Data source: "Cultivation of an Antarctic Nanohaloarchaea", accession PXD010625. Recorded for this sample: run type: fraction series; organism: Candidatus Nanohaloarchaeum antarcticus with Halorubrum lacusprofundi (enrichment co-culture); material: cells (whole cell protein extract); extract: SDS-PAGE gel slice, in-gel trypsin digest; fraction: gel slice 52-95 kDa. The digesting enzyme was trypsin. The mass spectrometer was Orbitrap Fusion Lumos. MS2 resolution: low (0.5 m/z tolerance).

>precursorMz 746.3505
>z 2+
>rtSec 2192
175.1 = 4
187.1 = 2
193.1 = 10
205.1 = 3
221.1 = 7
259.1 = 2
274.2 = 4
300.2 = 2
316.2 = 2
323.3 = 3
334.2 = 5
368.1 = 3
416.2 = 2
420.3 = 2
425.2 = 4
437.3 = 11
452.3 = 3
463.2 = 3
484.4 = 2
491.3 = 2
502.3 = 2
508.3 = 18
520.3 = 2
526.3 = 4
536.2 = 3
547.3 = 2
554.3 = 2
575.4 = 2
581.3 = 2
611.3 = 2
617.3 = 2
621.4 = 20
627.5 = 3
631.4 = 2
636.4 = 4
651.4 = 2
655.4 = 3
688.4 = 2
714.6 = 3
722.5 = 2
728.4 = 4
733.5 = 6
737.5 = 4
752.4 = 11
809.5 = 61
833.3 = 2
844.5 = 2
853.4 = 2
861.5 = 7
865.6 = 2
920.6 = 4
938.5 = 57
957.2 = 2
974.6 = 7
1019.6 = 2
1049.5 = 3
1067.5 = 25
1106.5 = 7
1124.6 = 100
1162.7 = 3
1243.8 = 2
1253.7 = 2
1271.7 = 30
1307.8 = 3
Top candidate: GYFGEEGMLAYVR
Estimated probability: 99%
Monoisotopic mass: 1490.6864 Da
Precursor mass error: +0.0 ppm
Intensity explained: 79%
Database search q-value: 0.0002
Neutral mass: 1490.686 Da
Order not shown by the fragments: G1-Y2
Assigned peaks:
m/z 175.1: y1+
m/z 193.1: a2+
m/z 221.1: b2+
m/z 274.2: y2+
m/z 368.1: b3+
m/z 425.2: b4+
m/z 437.3: y3+
m/z 491.3: y4-NH3+
m/z 508.3: y4+
m/z 526.3: a5+
m/z 536.2: b5-H2O+
m/z 621.4: y5+
m/z 636.4: y11++
m/z 737.5: parent-H2O++
m/z 752.4: y6+
m/z 809.5: y7+
m/z 920.6: y8-H2O+
m/z 938.5: y8+
m/z 1049.5: y9-H2O+
m/z 1067.5: y9+
m/z 1106.5: y10-H2O+
m/z 1124.6: y10+
m/z 1271.7: y11+